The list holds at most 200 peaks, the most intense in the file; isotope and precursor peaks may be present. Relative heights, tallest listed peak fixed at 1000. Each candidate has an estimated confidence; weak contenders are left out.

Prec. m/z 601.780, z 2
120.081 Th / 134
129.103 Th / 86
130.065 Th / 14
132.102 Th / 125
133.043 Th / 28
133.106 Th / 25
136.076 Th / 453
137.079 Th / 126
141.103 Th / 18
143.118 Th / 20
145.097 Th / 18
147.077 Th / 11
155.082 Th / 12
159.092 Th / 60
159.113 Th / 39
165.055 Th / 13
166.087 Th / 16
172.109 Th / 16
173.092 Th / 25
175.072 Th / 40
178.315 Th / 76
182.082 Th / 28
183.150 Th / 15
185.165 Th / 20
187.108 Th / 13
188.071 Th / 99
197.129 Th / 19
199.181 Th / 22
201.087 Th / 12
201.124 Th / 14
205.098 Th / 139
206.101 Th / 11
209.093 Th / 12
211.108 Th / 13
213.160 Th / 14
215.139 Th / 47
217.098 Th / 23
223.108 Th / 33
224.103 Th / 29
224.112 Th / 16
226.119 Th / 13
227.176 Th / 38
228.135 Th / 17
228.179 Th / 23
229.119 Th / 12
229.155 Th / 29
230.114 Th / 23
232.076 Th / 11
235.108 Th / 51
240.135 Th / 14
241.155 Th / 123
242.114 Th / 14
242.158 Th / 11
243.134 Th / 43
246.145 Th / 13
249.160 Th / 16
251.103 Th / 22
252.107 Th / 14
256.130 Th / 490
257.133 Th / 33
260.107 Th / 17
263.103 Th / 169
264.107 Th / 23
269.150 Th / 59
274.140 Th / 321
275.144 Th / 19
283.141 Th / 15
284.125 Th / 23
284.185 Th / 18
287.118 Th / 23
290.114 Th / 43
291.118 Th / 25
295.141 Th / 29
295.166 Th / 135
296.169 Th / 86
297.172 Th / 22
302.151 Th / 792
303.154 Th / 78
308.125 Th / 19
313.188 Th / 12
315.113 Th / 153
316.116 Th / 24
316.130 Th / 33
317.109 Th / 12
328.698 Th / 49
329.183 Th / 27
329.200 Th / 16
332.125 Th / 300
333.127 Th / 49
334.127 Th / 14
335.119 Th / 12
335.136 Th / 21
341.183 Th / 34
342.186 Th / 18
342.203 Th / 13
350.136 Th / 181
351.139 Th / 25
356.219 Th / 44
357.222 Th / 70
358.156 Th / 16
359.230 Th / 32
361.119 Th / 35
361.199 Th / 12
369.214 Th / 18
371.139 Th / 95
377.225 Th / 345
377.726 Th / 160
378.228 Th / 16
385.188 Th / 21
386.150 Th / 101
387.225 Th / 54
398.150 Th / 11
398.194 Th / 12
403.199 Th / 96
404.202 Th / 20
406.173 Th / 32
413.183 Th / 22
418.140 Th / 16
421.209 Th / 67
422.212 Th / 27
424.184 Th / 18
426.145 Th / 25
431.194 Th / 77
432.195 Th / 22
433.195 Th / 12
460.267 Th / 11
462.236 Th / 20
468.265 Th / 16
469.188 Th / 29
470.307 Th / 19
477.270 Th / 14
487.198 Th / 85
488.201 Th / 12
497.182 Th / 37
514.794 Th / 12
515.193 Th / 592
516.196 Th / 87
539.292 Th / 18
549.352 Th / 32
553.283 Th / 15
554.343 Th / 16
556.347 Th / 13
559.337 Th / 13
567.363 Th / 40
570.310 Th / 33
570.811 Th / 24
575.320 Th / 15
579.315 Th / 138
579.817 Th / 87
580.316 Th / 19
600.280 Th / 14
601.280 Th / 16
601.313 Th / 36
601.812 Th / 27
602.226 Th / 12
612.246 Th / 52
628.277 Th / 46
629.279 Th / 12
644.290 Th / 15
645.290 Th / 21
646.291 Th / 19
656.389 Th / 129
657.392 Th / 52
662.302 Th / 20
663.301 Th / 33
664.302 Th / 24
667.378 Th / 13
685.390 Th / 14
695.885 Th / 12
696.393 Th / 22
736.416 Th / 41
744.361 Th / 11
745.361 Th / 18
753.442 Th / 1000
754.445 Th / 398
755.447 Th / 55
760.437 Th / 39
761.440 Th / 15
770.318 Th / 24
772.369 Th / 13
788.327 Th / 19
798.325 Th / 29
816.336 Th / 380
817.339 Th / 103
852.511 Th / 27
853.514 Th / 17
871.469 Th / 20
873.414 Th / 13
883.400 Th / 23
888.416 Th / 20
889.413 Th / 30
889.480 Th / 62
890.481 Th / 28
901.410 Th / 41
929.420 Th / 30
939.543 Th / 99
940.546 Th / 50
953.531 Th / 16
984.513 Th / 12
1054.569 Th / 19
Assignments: y1 +W at 205.098 | y2 +P at 302.151 | y3 +E at 431.194 | y7 at 816.336 | y8 +L at 929.420 | b2 +SS at 175.072 | b3 +V at 274.140 | b4 +L at 387.225 | b8 at 772.369 | b9 +E at 901.410 | y3-H2O at 413.183 | y7-H2O at 798.325 | b3-H2O at 256.130 | b4-H2O at 369.214 | b9-H2O at 883.400 | a2 at 147.077 | a3 at 246.145 | a4 at 359.230 | a9 at 873.414 | PGC[Carbamidomethyl] internal at 315.113 | C[Carbamidomethyl]AE internal at 361.119 | PGC[Carbamidomethyl]A internal at 386.150 | GC[Carbamidomethyl]AE internal at 418.140 | PGC[Carbamidomethyl]AE internal at 515.193 | PGC[Carbamidomethyl]AEP internal at 612.246 | C(cam) immonium at 133.043 | W immonium at 159.092 | y1 isotope at 206.101 | b3-H2O isotope at 257.133 | b3 isotope at 275.144 | y2 isotope at 303.154 | PGC[Carbamidomethyl] internal isotope at 316.116 | y3 isotope at 432.195 | y3 2nd isotope at 433.195 | PGC[Carbamidomethyl]AE internal isotope at 516.196 | y7 isotope at 817.339
Sequence: SSVLPGC[Carbamidomethyl]AEPW
How sure: 99%
Molecular formula: C53H79N13O17S
Calculated mass: 1201.5438 Da
Matched intensity: 33%
Protein match: Immunoglobulin heavy constant alpha 1 (IGHA1, P01876)
Residues: 186-196
Taxon: Homo sapiens
Observed mass: 1201.545 Da
Termini: one end was not made by the enzyme
Stretches of unproven order: P5-A8

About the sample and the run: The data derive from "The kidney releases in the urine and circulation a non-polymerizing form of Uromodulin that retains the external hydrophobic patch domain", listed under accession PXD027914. Source organism: Homo sapiens. Conditions of this sample: method: Orbitrap Fusion Lumos, chymotrypsin digest, EThcD. enzyme=chymotrypsin. For these spectra the fragmentation method was HCD.